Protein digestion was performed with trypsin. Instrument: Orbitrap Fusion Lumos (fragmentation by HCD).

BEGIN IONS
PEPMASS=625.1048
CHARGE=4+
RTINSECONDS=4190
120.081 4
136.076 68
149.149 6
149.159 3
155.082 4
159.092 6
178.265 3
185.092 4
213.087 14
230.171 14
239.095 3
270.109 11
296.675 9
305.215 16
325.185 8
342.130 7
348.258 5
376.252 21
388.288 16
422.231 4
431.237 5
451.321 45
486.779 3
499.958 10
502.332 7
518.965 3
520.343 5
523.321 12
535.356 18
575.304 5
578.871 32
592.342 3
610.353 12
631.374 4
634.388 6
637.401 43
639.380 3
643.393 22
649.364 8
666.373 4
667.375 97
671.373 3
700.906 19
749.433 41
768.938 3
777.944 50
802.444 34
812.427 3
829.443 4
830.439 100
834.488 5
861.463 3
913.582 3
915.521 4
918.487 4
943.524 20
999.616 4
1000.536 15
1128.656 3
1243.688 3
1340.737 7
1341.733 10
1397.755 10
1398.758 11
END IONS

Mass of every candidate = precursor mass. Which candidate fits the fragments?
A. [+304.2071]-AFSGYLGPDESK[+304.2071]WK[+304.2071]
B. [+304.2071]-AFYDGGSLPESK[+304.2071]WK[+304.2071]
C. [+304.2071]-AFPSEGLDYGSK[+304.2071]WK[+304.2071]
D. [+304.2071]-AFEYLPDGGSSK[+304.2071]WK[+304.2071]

A
Matched b and y ion counts: 18 for A, 7 for B, 6 for C and 6 for D.

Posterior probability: 99%
Assigned peaks: 120.081 [imm F], 136.076 [imm Y], 155.082 [int(GP)], 159.092 [imm W], 185.092 [int(PD-CO)], 213.087 [int(PD)], 270.109 [int(GPD)], 305.215 [intact tag], 342.130 [int(PDE)], 348.258 [a1], 376.252 [b1], 451.321 [y1], 499.958 [y7+++], 502.332 [int(SK[+304.2071]-H2O)], 518.965 [y8+++], 520.343 [int(SK[+304.2071])], 523.321 [b2], 535.356 [y3++], 578.871 [y4++], 592.342 [b3-H2O], 610.353 [b3], 634.388 [y5-H2O++], 637.401 [y2], 639.380 [a4], 643.393 [y5++], 649.364 [b4-H2O], 667.375 [b4], 700.906 [y6++], 749.433 [y7++], 768.938 [y8-H2O++], 777.944 [y8++], 802.444 [a5], 812.427 [b5-H2O], 830.439 [b5], 834.488 [y9++], 861.463 [int(PDESK[+304.2071])], 943.524 [b6], 1000.536 [b7]